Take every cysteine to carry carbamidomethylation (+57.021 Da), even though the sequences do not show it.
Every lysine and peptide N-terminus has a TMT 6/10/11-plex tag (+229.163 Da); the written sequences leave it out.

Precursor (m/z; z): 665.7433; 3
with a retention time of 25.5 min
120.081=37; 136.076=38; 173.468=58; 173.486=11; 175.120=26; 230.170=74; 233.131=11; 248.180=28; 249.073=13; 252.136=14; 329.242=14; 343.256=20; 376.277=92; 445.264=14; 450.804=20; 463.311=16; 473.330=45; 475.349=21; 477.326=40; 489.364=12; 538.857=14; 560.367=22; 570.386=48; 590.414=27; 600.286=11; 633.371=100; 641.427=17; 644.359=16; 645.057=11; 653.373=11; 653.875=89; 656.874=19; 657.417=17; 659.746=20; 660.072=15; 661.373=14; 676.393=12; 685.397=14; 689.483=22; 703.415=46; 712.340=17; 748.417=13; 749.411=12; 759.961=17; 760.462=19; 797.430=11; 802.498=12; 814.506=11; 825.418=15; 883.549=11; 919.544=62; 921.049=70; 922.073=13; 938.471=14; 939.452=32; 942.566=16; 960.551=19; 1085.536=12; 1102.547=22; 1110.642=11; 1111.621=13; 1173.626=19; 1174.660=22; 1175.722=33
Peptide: LKAEGFSDVITK [confident]
Modifications: only the fixed ones | Formula: C83[13C]12H158N17[15N]3O25 | Calculated monoisotopic mass: 1994.2021 Da | Error: +3.0 ppm | Cleavages seen: 6 of 11 | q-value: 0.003 | Protein match: Amine oxidase domain-containing protein (CHLRE_12g560900v5, A0A2K3D5G7) | Residues: 196-207 | Residues whose order the peaks leave open: K2-E4, G5-D8
Explained peaks:
120.081=37 = Imm-F; 136.076=38 = n/a; 173.468=58 = n/a; 173.486=11 = n/a; 175.120=26 = n/a; 230.170=74 = tag ion; 233.131=11 = n/a; 248.180=28 = n/a; 249.073=13 = n/a; 252.136=14 = n/a; 329.242=14 = n/a; 343.256=20 = b1; 376.277=92 = y1; 445.264=14 = n/a; 450.804=20 = b4(2+); 463.311=16 = n/a; 473.330=45 = n/a; 475.349=21 = n/a; 477.326=40 = y2; 489.364=12 = n/a; 538.857=14 = n/a; 560.367=22 = n/a; 570.386=48 = n/a; 590.414=27 = y3; 600.286=11 = n/a; 633.371=100 = n/a; 641.427=17 = n/a; 644.359=16 = n/a; 645.057=11 = n/a; 653.373=11 = n/a; 653.875=89 = b8(2+); 656.874=19 = n/a; 657.417=17 = n/a; 659.746=20 = p-H2O(3+); 660.072=15 = p-NH3(3+); 661.373=14 = n/a; 676.393=12 = n/a; 685.397=14 = n/a; 689.483=22 = y4; 703.415=46 = b9(2+); 712.340=17 = n/a; 748.417=13 = n/a; 749.411=12 = n/a; 759.961=17 = b10(2+); 760.462=19 = b10(2+) M+1; 797.430=11 = n/a; 802.498=12 = n/a; 814.506=11 = n/a; 825.418=15 = n/a; 883.549=11 = n/a; 919.544=62 = n/a; 921.049=70 = n/a; 922.073=13 = n/a; 938.471=14 = n/a; 939.452=32 = n/a; 942.566=16 = n/a; 960.551=19 = n/a; 1085.536=12 = n/a; 1102.547=22 = n/a; 1110.642=11 = n/a; 1111.621=13 = n/a; 1173.626=19 = n/a; 1174.660=22 = n/a; 1175.722=33 = n/a

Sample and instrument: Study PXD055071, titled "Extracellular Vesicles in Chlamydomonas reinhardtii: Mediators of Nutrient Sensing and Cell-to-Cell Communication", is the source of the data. Taxonomy: Chlamydomonas reinhardtii. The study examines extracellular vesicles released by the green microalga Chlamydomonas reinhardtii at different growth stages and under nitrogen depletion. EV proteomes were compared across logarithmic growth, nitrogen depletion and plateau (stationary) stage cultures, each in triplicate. Cells grown in TAP or nitrogen-free TAP under continuous light at 25 °C; extracellular vesicles isolated from culture medium and proteins analysed by LC-MS/MS on an Orbitrap Fusion. Sample details: material: extracellular vesicles from culture medium. Protein cleavage by trypsin. Instrument and fragmentation method: Orbitrap Fusion, HCD.